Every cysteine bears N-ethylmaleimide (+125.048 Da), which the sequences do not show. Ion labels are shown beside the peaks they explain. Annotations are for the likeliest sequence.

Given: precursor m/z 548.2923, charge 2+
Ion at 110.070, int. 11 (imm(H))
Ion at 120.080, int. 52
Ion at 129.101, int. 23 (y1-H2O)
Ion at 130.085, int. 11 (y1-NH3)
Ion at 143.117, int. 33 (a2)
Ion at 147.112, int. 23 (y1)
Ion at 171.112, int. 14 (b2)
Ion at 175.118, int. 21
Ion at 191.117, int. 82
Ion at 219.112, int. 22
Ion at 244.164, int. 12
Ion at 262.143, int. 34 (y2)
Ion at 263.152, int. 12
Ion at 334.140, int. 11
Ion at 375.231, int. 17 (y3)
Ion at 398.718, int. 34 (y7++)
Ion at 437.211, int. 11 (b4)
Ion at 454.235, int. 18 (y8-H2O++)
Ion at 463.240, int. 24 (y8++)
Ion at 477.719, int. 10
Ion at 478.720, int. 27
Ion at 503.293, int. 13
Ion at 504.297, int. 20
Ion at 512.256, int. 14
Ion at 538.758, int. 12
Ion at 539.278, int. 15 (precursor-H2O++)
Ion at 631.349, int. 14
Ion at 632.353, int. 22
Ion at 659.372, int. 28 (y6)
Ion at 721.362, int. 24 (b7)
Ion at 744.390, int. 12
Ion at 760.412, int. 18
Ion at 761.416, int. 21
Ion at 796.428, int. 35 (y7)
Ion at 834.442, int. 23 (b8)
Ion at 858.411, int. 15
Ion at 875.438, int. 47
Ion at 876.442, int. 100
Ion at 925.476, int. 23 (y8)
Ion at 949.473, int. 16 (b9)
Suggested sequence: GIEHGNLIDK [99%]
Modifications: none | Chemical formula: C47H78N14O16 | Theoretical neutral mass: 1094.5720 Da | Intensity explained: 43% | Precursor neutral mass: 1094.570 Da | Order not fixed by the main ion series: G1-I2, G5-L7

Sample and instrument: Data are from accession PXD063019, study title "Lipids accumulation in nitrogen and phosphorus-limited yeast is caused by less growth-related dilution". Organisms in this study: Yarrowia lipolytica and Rhodotorula toruloides. Sample conditions: strain: IFO0880; material: cells; method: label-free data-dependent acquisition, Orbitrap Fusion Lumos. Proteins were subjected to digestion with trypsin. Ion dissociation was performed by HCD.